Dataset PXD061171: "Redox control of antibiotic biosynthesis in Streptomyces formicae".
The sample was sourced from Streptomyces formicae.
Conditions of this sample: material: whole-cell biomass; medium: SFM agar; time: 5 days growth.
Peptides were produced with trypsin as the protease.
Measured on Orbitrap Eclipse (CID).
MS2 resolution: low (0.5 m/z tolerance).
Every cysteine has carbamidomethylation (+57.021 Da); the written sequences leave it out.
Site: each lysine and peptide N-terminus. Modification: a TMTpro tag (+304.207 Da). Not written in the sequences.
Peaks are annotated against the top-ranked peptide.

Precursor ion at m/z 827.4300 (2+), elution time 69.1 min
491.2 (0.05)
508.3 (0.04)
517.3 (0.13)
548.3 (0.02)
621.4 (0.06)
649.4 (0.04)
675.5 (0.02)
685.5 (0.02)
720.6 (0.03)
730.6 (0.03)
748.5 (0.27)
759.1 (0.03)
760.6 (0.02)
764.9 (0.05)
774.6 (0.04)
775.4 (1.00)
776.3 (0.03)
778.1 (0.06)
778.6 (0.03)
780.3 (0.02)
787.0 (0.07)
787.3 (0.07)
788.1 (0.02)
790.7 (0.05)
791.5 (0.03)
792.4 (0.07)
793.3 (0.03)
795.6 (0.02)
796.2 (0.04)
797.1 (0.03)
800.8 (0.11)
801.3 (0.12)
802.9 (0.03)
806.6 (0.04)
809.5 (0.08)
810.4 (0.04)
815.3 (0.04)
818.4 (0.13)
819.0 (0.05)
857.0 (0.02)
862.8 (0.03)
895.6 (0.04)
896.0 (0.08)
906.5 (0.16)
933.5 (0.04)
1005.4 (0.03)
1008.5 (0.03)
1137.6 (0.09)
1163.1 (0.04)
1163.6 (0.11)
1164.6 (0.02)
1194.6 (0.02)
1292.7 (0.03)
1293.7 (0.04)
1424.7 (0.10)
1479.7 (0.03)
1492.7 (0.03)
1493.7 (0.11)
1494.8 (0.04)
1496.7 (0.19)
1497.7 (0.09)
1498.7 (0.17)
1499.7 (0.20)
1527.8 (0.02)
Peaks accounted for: 491.2 is b2 | 517.3 is y4 | 548.3 is b3 | 621.4 is a4 | 649.4 is b4 | 748.5 is b5 | 792.4 is y6-17 | 793.3 is y6-17 13C | 809.5 is y6 | 810.4 is y6 13C | 818.4 is precursor-18^2+ | 906.5 is y7 | 1008.5 is b7 | 1137.6 is b8 | 1163.6 is y10 | 1164.6 is y10 13C | 1194.6 is b9 | 1292.7 is y11 | 1293.7 is b10 | 1479.7 is b11
Plausible peptides: {"GEGTVPYEGVWR": "confident, 99%"}
Mods: only the fixed ones | Calculated mass: 1652.8483 Da | Mass error: -1.7 ppm | Intensity explained: 30% | Backbone bonds with an ion: 11 of 11 | Organism: Streptomyces formicae | Measured neutral mass: 1652.845 Da | Stretches of unproven order: none